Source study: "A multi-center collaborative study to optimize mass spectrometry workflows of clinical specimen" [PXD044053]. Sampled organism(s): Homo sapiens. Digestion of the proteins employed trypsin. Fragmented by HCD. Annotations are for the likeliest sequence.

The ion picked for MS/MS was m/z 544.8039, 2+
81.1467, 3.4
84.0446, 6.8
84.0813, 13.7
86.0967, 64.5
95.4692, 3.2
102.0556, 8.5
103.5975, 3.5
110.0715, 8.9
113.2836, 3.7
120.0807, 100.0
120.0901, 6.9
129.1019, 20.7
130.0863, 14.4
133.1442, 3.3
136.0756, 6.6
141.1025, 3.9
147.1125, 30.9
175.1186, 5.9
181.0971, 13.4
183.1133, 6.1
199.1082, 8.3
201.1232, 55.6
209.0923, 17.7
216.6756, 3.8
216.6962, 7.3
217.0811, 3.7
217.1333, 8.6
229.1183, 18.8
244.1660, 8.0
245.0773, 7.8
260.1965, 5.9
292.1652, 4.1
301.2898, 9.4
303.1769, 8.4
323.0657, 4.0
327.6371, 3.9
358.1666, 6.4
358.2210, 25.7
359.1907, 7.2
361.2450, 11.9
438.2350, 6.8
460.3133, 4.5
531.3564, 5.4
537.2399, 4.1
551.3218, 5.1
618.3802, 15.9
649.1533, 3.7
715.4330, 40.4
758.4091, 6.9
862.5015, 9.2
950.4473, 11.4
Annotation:
y1+ +K: 147.1125
y2+ +I: 260.1965
y3+ +T: 361.2450
y4+ +V: 460.3133
y6+ +SA: 618.3802
y7+ +P: 715.4330
y7++: 358.2210
y8+ +F: 862.5015
y1-H2O+: 129.1019
y1-NH3+: 130.0863
b2-H2O+: 209.0923
a1+: 102.0556
a2+: 199.1082
internal VT-H2O: 183.1133
internal VT: 201.1232
internal SAVT: 359.1907
E-H2O immonium: 84.0446
K-NH3 immonium: 84.0813
L/I immonium: 86.0967
F immonium: 120.0807
Top hit: EPFPSAVTIK
Probability: 99%
Runners-up: none in contention
Mods: none; Elemental formula: C51H81N11O15; Matched intensity: 70%; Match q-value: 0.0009; Protein match: Voltage-dependent calcium channel subunit alpha-2/delta-1 (CACNA2D1, P54289); Species: Homo sapiens; Measured neutral mass: 1087.593 Da; Specificity: one end was not made by the enzyme